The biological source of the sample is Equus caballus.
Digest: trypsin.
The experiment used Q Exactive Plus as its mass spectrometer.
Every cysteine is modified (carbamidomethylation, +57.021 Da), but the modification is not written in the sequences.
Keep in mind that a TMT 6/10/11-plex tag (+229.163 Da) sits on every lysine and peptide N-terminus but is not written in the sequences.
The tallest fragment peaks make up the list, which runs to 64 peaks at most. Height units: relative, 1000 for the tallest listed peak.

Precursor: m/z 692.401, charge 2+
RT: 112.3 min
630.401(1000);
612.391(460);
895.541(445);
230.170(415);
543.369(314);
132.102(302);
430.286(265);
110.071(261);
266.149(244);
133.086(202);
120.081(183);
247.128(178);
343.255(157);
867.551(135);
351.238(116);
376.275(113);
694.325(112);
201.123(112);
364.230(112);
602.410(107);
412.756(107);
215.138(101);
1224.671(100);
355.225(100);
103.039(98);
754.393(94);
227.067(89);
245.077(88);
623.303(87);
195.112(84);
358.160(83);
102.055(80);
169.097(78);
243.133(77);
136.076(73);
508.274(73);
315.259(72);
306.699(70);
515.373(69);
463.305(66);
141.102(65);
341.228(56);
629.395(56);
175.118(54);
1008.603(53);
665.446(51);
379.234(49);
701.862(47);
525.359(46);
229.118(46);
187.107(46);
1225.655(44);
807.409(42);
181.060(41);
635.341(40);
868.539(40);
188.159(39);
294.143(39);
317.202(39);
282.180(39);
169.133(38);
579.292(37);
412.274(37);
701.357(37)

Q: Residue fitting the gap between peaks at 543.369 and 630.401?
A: Gap of 87.032 observed, consistent with residue mass 87.032 for serine (S).

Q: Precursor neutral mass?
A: M = (m/z − 1.00728) × 2 = 1382.787 Da.

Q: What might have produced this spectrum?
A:
* LSLSPPAIEDL | near certain

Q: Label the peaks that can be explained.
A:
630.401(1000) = b4;
612.391(460) = b4-H2O;
895.541(445) = b7;
230.170(415) = whole tag;
543.369(314) = b3;
132.102(302) = y1;
430.286(265) = b2;
110.071(261) = none;
266.149(244) = internal-PPA;
133.086(202) = none;
120.081(183) = none;
247.128(178) = y2;
343.255(157) = b1;
867.551(135) = a7;
351.238(116) = none;
376.275(113) = none;
694.325(112) = none;
201.123(112) = internal-SL;
364.230(112) = none;
602.410(107) = a4;
412.756(107) = none;
215.138(101) = internal-IE-CO;
1224.671(100) = none;
355.225(100) = none;
103.039(98) = none;
754.393(94) = y7;
227.067(89) = internal-ED-H2O;
245.077(88) = internal-ED;
623.303(87) = internal-PPAIED;
195.112(84) = internal-PP;
358.160(83) = y3-H2O;
102.055(80) = immonium E;
169.097(78) = internal-PA;
243.133(77) = internal-IE;
136.076(73) = none;
508.274(73) = internal-PPAIE;
315.259(72) = a1;
306.699(70) = none;
515.373(69) = a3;
463.305(66) = none;
141.102(65) = internal-PA-CO;
341.228(56) = none;
629.395(56) = none;
175.118(54) = none;
1008.603(53) = none;
665.446(51) = none;
379.234(49) = internal-PPAI;
701.862(47) = none;
525.359(46) = b3-H2O;
229.118(46) = y2-H2O;
187.107(46) = none;
1225.655(44) = none;
807.409(42) = none;
181.060(41) = none;
635.341(40) = none;
868.539(40) = none;
188.159(39) = none;
294.143(39) = none;
317.202(39) = none;
282.180(39) = internal-PAI;
169.133(38) = none;
579.292(37) = none;
412.274(37) = b2-H2O;
701.357(37) = none

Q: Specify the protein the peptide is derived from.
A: Ig-like domain-containing protein (A0A9L0SDG9), residues 158 to 168; number of other genes with the same peptide: 8.